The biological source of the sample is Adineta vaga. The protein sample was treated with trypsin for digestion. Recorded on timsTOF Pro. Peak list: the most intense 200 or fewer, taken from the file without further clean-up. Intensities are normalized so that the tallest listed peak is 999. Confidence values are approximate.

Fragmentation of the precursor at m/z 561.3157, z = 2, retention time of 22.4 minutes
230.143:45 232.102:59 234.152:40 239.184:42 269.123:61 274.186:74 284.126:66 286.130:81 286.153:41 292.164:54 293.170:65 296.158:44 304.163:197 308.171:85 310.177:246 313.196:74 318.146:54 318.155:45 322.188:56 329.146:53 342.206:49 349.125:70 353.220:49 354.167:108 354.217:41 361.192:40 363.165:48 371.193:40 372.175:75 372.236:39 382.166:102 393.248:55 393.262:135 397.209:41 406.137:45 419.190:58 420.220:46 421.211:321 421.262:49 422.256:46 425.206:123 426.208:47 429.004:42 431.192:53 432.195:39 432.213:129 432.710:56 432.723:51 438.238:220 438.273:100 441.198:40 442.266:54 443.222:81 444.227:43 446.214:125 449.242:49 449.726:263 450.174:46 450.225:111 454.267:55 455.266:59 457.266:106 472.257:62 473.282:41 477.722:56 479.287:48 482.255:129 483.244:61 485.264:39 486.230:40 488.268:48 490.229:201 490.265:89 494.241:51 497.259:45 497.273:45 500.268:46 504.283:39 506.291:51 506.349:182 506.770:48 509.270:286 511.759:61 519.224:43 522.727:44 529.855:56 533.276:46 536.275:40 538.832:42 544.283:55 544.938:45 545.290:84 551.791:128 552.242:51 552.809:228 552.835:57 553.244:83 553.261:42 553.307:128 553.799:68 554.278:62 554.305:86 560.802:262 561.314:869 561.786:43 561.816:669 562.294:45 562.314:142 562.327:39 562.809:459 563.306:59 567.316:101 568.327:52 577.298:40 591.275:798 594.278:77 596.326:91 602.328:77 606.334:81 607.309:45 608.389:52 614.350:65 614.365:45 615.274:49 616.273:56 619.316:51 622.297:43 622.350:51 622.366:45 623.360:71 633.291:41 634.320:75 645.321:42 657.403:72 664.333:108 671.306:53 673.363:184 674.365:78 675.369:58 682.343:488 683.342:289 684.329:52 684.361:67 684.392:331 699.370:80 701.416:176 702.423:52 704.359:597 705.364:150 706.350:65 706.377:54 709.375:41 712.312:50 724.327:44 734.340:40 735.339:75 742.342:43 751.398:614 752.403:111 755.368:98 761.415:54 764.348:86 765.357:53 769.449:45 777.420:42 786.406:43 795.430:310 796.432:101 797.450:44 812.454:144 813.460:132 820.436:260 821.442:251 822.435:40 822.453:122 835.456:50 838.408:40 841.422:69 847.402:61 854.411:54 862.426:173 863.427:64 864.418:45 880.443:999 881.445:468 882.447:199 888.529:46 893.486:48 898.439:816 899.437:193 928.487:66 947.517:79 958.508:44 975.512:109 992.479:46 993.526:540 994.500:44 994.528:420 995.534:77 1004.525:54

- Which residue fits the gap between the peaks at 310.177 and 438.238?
  Delta = 128.061; match: glutamine (Q) (residue mass 128.059).

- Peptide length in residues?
  9 residues.

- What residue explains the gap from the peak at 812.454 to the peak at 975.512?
  The distance between the peaks is 163.058, which fits the residue mass of tyrosine (Y), 163.063.

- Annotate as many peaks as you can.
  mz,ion
310.177,y(2) +YK
438.238,y(3) +Q
509.270,y(4) +A
622.350,y(5) +L
751.398,y(6) +E
880.443,y(7) +E
993.526,y(8) +L
497.273,y(8)²⁺
500.268,b(4)
684.392,b(6) +LA
812.454,b(7) +Q
975.512,b(8) +Y
488.268,b(8)²⁺
292.164,y(2)-H2O
421.211,y(3)-NH3
862.426,y(7)-H2O
432.213,y(7)-NH3²⁺
353.220,b(3)-H2O
482.255,b(4)-H2O
483.244,b(4)-NH3
596.326,b(5)-NH3
795.430,b(7)-NH3
947.517,a(8)
552.809,precursor-NH3²⁺
561.314,precursor²⁺
354.167,internal LEE-H2O
363.165,internal AQY
372.175,internal LEE
485.264,internal LEEL
561.816,precursor²⁺ iso1
562.314,precursor²⁺ iso2
752.403,y(6) iso1
796.432,b(7)-NH3 iso1
813.460,b(7) iso1
863.427,y(7)-H2O iso1
881.445,y(7) iso1
882.447,y(7) iso2
994.528,y(8) iso1
995.534,y(8) iso2

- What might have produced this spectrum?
  KLEELAQYK [firm, 99%]

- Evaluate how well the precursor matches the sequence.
  The deviation from the calculated m/z of 561.3137 is +3.6 ppm.

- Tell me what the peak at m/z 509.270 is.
  m/z 509.270 is labelled y(4), which refers to the last 4 residues (AQYK), charge 1+.